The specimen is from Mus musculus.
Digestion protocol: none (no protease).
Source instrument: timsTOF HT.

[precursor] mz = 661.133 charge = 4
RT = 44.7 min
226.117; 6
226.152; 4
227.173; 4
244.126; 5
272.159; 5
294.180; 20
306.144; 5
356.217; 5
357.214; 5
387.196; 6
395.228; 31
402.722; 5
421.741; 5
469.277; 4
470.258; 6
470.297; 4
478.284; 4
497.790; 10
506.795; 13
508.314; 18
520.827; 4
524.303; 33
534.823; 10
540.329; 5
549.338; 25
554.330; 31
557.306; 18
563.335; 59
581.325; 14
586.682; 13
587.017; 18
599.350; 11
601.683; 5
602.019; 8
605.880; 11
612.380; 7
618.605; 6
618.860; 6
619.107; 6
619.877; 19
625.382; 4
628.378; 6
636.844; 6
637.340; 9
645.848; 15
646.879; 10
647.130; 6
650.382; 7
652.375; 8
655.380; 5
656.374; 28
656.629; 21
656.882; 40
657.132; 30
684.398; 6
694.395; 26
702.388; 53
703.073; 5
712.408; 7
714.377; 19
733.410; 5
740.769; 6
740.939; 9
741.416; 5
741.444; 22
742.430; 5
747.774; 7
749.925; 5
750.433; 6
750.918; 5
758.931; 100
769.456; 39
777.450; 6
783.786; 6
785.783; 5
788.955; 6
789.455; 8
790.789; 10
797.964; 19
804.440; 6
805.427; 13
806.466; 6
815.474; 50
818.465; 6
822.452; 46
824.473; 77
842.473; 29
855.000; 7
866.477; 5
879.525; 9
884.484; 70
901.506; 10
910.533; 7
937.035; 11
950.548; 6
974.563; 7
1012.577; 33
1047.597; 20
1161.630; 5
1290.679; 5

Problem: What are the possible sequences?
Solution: GLTERVLDKILIENPKQWLTFK [0.99]

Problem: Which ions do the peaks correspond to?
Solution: 294.18 y2, 395.23 y3, 508.31 y4, 694.40 y5, 822.45 y6, 950.55 y7, 1047.60 y8, 524.30 y8++, 1161.63 y9, 581.33 y9++, 1290.68 y10, 645.85 y10++, 702.39 y11++, 758.93 y12++, 815.47 y13++, 879.53 y14++, 586.68 y14+++, 937.04 y15++, 747.77 y18+++, 790.79 y19+++, 824.47 y20+++, 618.61 y20++++, 646.88 y21++++, 272.16 b3, 557.31 b5, 656.37 b6, 769.46 b7, 884.48 b8, 1012.58 b9, 506.80 b9++, 563.34 b10++, 619.88 b11++, 740.94 b13++, 797.96 b14++, 910.53 b16++, 974.56 b17++, 804.44 y6-H2O, 805.43 y6-NH3, 402.72 y6-H2O++, 636.84 y10-H2O++, 637.34 y10-NH3++, 749.93 y12-H2O++, 806.47 y13-H2O++, 866.48 b8-H2O, 497.79 b9-H2O++, 554.33 b10-H2O++, 788.96 b14-H2O++, 789.46 b14-NH3++, 628.38 a6, 656.63 precursor-H2O++++, 656.88 precursor-NH3++++, 356.22 internal LIE, 357.21 internal LDK, 387.20 internal TER, 470.26 internal LIEN, 470.30 internal LDKI, 587.02 y14+++ M+1, 618.86 y20++++ M+1, 619.11 y20++++ M+2, 647.13 y21++++ M+1, 657.13 precursor-NH3++++ M+1, 750.43 y12-H2O++ M+1